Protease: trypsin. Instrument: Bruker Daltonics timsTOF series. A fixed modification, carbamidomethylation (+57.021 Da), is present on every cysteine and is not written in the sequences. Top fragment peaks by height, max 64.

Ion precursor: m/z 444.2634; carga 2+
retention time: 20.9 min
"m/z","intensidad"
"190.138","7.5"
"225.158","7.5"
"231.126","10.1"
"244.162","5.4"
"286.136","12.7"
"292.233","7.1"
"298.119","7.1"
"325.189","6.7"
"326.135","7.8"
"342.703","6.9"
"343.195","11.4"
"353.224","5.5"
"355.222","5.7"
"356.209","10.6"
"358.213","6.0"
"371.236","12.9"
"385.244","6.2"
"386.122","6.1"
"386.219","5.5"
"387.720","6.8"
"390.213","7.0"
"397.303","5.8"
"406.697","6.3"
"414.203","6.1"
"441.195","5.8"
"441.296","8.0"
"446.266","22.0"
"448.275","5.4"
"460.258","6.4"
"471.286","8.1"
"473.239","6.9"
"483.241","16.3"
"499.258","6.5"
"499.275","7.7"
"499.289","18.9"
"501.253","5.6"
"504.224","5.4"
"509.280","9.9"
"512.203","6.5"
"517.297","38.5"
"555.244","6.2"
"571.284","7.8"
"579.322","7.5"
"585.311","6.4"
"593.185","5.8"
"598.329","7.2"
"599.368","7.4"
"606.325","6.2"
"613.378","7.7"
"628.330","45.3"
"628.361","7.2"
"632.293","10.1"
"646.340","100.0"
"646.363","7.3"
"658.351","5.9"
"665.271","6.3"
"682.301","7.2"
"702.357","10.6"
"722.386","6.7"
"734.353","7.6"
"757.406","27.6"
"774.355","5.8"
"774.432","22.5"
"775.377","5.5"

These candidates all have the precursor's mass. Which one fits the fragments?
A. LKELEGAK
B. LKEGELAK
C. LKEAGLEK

C, that is, LKEAGLEK.

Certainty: secure
Assignments: 225.158 is b2-NH3 | 353.224 is b3-H2O | 371.236 is b3 | 387.720 is y7²⁺ | 446.266 is y4 | 499.289 is b5 | 517.297 is y5 | 628.330 is y6-H2O | 646.340 is y6 | 757.406 is y7-NH3 | 774.432 is y7